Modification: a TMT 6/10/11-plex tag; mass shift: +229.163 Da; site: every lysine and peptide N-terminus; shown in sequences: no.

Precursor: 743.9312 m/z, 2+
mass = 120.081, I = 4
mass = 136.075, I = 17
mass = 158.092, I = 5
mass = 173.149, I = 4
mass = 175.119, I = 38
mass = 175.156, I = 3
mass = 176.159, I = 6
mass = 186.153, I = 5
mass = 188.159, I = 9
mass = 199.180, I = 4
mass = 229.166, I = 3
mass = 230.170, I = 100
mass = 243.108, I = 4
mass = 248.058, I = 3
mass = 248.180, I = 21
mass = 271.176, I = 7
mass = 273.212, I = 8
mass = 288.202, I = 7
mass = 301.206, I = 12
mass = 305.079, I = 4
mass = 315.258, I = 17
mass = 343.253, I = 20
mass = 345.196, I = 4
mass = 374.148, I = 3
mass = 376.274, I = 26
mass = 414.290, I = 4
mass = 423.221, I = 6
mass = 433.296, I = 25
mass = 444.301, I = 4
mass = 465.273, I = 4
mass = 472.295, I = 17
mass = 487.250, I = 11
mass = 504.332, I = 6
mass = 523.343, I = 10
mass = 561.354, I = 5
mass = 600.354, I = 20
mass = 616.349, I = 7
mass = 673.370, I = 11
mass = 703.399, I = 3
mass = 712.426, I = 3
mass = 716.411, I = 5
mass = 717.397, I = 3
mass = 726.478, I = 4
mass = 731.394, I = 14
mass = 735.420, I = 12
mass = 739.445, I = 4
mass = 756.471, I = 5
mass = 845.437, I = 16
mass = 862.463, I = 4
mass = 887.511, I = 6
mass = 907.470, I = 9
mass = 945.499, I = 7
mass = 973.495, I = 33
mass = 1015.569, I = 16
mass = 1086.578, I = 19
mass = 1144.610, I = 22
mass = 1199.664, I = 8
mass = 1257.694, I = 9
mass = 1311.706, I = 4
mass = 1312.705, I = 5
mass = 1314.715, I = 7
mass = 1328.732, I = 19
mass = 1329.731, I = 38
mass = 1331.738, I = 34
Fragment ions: 175.119 y1+ | 288.202 y2+ | 756.471 y6+ | 887.511 y7+ | 1015.569 y8+ | 1144.610 y9+ | 343.253 b1+ | 472.295 b2+ | 600.354 b3+ | 731.394 b4+ | 845.437 b5+ | 973.495 b6+ | 1086.578 b7+ | 1199.664 b8+ | 158.092 y1-NH3+ | 271.176 y2-NH3+ | 739.445 y6-NH3+ | 315.258 a1+ | 444.301 a2+ | 703.399 a4+ | 945.499 a6+ | 735.420 precursor-NH3++ | 374.148 internal QMN | 230.170 intact tag
Possible sequences:
- LEQMNQLIIR: 0.99
Calculated mass: 1485.8540 Da
Precursor mass error: -4.2 ppm
Matched intensity: 52%
Bonds covered: 9 of 9
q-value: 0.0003
From protein: Neprilysin-3 (Nep3, Q9W5Y0)
Location: 156-165
Taxon: Drosophila melanogaster
Precursor neutral mass: 1485.848 Da
Residues whose order the peaks leave open: none

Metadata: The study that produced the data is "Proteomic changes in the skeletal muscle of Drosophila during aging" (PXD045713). Taxon: Drosophila melanogaster. Sample conditions: run type: fraction series; strain: w1118; material: thorax (skeletal muscle), male; mixed conditions: age 1 week and 8 weeks; fraction: 4. The proteins had been digested by trypsin. Acquisition: HCD on Orbitrap Fusion.